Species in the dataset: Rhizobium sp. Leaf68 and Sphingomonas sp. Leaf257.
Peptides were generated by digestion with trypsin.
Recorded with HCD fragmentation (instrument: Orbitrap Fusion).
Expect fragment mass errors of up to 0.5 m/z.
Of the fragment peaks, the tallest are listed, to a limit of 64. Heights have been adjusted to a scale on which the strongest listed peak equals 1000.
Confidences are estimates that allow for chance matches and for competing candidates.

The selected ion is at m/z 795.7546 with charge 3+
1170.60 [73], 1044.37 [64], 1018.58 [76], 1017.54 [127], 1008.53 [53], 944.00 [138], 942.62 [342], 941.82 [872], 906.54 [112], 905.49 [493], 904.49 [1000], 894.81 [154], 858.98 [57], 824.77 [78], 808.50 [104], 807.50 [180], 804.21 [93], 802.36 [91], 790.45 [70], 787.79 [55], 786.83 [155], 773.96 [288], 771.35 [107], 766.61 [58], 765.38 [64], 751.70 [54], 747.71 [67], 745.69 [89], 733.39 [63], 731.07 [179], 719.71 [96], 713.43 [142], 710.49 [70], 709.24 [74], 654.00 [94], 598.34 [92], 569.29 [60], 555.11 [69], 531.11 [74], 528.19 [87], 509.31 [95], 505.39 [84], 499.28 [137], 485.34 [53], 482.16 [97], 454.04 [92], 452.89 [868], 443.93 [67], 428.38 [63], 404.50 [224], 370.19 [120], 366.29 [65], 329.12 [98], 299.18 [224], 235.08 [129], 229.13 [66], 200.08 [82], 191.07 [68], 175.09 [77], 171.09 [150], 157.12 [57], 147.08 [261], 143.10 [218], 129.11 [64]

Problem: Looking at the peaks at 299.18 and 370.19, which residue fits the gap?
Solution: Gap of 71.01 observed, consistent with residue mass 71.04 for alanine (A).

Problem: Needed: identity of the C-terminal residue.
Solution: The residue is arginine (R).

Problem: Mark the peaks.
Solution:
mz,ion
175.09,y(1) +R
710.49,y(6)
807.50,y(7) +P
404.50,y(7)++
904.49,y(8) +P
452.89,y(8)++
1017.54,y(9) +L
509.31,y(9)++
745.69,y(14)++
802.36,y(15)++ +I
858.98,y(16)++ +N
894.81,y(17)++ +A
944.00,y(18)++ +V
1008.53,y(19)++ +E
171.09,b(2) +AV
299.18,b(3) +Q
370.19,b(4) +A
499.28,b(5) +E
598.34,b(6) +V
157.12,y(1)-H2O
482.16,b(5)-NH3
765.38,b(8)-H2O
143.10,a(2)
808.50,y(7) isotope
905.49,y(8) isotope
1018.58,y(9) isotope

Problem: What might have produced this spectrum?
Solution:
* AVQAEVANINDSGVLPPGVHLER, very high, 99%

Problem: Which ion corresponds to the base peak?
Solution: m/z: 904.49 | Ion: y(8) | Description: the last 8 residues (PPGVHLER), charge 1+

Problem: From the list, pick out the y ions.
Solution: y1, y6, y7, y8, y9, y14, y15, y16, y17, y18 and y19.